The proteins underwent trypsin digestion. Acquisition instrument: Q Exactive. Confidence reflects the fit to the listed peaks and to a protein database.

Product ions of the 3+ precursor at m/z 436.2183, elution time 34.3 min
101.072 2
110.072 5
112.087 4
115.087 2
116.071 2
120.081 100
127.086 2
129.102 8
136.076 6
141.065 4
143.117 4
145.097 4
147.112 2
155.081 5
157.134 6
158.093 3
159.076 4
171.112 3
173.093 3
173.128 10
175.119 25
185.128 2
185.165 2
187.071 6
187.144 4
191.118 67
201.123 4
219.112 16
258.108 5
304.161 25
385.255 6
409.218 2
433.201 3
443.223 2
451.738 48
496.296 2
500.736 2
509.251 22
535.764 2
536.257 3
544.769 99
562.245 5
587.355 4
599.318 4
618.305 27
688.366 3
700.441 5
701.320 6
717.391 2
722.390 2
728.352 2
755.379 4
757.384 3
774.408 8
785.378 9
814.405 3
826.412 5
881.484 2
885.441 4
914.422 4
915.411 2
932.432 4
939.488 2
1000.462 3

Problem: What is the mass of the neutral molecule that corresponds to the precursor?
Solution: First m/z − 1.00728, then × 3: 1305.633 Da.

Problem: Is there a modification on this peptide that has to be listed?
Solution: No, none.

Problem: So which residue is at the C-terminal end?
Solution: Arginine, written R.

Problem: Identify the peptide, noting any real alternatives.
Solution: AFADALREEER (prob. 99%)

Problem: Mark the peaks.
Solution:
  175.119 y1+
  304.161 y2+
  433.201 y3+
  562.245 y4+
  451.738 y7++
  509.251 y8++
  544.769 y9++
  618.305 y10++
  219.112 b2+
  158.093 y1-NH3+
  701.320 y5-NH3+
  814.405 y6-NH3+
  885.441 y7-NH3+
  443.223 y7-NH3++
  1000.462 y8-NH3+
  500.736 y8-NH3++
  535.764 y9-H2O++
  536.257 y9-NH3++
  191.118 a2+
  157.134 AL-CO internal
  159.076 AD-CO internal
  185.128 AL internal
  187.071 AD internal
  258.108 ADA internal
  112.087 R-NH3 immonium
  120.081 F immonium

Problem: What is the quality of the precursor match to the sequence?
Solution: +1.3 ppm, based on a calculated m/z of 436.2177.